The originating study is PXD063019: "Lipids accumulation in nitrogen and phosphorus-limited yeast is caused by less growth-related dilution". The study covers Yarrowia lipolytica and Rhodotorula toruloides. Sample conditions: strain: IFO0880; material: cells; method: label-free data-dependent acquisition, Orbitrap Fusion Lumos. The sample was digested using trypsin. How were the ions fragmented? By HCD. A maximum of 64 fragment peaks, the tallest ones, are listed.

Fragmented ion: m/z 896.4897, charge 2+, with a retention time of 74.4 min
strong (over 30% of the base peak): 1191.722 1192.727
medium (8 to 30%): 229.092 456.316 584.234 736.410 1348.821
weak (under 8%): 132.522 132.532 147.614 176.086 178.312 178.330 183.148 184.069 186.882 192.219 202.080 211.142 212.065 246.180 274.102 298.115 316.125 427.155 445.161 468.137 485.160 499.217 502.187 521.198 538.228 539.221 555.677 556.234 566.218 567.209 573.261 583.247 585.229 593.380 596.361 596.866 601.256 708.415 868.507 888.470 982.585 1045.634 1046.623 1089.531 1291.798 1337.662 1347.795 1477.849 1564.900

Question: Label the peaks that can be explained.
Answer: 246.180 (y2 +VK); 456.316 (y4 +PI); 593.380 (y5 +H); 868.507 (y7 +FQ); 1191.722 (y10 +PLL); 596.361 (y10^2+); 1347.795 (y12 +GV); 229.092 (b2 +NN); 316.125 (b3 +S); 445.161 (b4 +E); 502.187 (b5 +G); 601.256 (b6 +V); 212.065 (b2-NH3); 298.115 (b3-H2O); 427.155 (b4-H2O); 485.160 (b5-NH3); 583.247 (b6-H2O); 584.234 (b6-NH3); 573.261 (a6); 274.102 (int SEG); 736.410 (int PLLFQH)

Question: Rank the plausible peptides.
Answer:
1. NNSEGVPLLFQHPIVK (very high)

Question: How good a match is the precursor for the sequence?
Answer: theoretical_mz=896.4912; error=-1.7 ppm.

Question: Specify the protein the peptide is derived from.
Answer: Xylose reductase (FGENESH: predicted gene_11.74, A0A0K3CLY8, Rhodotorula toruloides), residues 218 to 233.